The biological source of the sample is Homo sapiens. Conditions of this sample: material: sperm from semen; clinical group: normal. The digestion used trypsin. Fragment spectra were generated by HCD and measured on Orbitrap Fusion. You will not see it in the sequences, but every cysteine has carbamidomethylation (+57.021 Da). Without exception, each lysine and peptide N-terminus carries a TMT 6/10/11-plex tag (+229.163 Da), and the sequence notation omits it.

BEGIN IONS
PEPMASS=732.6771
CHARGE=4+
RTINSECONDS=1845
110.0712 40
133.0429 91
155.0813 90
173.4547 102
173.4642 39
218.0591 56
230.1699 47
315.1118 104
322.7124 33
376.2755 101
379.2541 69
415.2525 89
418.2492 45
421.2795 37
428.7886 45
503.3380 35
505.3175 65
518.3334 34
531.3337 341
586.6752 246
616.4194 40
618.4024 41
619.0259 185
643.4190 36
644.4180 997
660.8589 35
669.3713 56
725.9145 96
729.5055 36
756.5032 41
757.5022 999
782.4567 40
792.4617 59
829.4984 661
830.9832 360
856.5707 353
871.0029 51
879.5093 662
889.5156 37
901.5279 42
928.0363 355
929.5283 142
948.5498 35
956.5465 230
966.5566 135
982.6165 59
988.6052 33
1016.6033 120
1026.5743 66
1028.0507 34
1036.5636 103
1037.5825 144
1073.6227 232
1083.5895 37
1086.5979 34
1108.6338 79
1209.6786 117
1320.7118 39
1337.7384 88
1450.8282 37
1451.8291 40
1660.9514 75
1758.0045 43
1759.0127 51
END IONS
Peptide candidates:
  STLILVCGPPPLIQTAAHPNLEK 99%
Modifications: only the fixed ones; Precursor error: +2.5 ppm; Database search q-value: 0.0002; Taxon: Homo sapiens
Assignments: {"110.0712": "immonium H", "133.0429": "immonium C(cam)", "155.0813": "internal-GP", "218.0591": "internal-CG", "230.1699": "intact tag", "315.1118": "internal-CGP", "376.2755": "y1", "415.2525": "y5²⁺", "418.2492": "b2", "421.2795": "internal-PPLI", "503.3380": "a3", "505.3175": "y2", "518.3334": "internal-PPPLI", "531.3337": "b3", "586.6752": "y14³⁺", "616.4194": "a4", "618.4024": "y3", "619.0259": "y15³⁺", "644.4180": "b4", "660.8589": "y10-NH3²⁺", "669.3713": "y10²⁺", "725.9145": "y11²⁺", "729.5055": "a5", "757.5022": "b5", "782.4567": "y12²⁺", "829.4984": "y5", "830.9832": "y13²⁺", "856.5707": "b6", "871.0029": "y14-NH3²⁺", "879.5093": "y14²⁺", "928.0363": "y15²⁺", "948.5498": "y6-H2O", "956.5465": "y16²⁺", "966.5566": "y6", "988.6052": "a7", "1016.6033": "b7", "1028.0507": "y17-NH3²⁺", "1036.5636": "y17²⁺", "1073.6227": "b8", "1108.6338": "y8", "1209.6786": "y9", "1320.7118": "y10-NH3", "1337.7384": "y10", "1450.8282": "y11", "1451.8291": "y11 iso1", "1660.9514": "y13", "1758.0045": "y14", "1759.0127": "y14 iso1"}